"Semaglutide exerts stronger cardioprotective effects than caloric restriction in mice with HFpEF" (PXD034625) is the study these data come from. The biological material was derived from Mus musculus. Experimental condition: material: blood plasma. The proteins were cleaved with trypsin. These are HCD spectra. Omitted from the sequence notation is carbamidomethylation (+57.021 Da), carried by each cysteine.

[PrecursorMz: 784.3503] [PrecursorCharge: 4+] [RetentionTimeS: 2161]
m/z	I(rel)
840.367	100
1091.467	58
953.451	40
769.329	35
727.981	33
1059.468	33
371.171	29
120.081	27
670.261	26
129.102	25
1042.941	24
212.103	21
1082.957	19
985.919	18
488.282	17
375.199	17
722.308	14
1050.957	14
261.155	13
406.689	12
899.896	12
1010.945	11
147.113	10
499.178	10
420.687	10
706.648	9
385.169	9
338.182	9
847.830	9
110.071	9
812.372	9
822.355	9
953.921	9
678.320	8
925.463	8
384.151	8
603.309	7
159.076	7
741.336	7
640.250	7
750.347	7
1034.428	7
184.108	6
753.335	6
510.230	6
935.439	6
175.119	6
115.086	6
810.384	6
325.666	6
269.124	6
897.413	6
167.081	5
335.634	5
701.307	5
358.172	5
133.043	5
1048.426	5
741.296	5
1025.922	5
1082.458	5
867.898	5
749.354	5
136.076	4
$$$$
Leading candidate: SLHGDCVALPNGDDGECRGNLFM[Oxidation]DINNK [high]
Modified residues: oxidation on M23
Chemical formula: C127H200N40O47S3
Precursor mass error: +2.2 ppm
Explained intensity: 80%
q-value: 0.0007
Protein: Kininogen-1 (Kng1, O08677)
Species: Mus musculus
Precursor neutral mass: 3133.372 Da
Order not shown by the fragments: S1-H3, G4-D5, G12-D13, D14-E16, C17-L21
Fragment matches: {"110.071": "imm(H)", "120.081": "imm(F)", "129.102": "y1-18", "133.043": "imm(C(cam))", "147.113": "y1", "184.108": "internal PN-28", "212.103": "internal PN", "261.155": "y2", "269.124": "internal PNG", "335.634": "b6^2", "338.182": "b3", "358.172": "y3-17", "375.199": "y3", "384.151": "internal PNGD", "385.169": "b7^2", "420.687": "b8^2", "488.282": "y4", "499.178": "internal PNGDD", "510.230": "b5", "603.309": "y5", "670.261": "b6", "727.981": "y19^3", "741.336": "a7", "749.354": "y12^2", "750.347": "y6", "769.329": "b7", "812.372": "a8", "822.355": "b8-18", "840.367": "b8", "867.898": "y15-64^2", "897.413": "y7", "899.896": "y15^2", "935.439": "b9-18", "953.451": "b9", "953.921": "y17-64^2", "985.919": "y17^2", "1010.945": "y18-64^2", "1034.428": "y18-17^2", "1042.941": "y18^2", "1059.468": "y19-64^2", "1082.458": "y19-18^2", "1082.957": "y19-17^2", "1091.467": "y19^2"}